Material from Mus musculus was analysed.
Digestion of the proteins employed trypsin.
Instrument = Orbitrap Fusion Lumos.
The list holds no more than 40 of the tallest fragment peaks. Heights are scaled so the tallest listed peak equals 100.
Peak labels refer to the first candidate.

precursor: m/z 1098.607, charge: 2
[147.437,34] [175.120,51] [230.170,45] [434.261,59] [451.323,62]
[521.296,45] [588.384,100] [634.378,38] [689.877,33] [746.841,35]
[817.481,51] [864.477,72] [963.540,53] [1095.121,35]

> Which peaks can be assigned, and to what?
451.32 [y(1) +K[TMTpro]] | 588.38 [y(2) +H] | 434.26 [b(1) +[TMTpro]-E] | 521.30 [b(2) +S] | 634.38 [b(3) +L] | 864.48 [b(5) +TE] | 963.54 [b(6) +V]

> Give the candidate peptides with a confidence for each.
[TMTpro]-ESLTEVSETVTQHK[TMTpro] - 0.99

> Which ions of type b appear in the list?
b1, b2, b3, b5 and b6.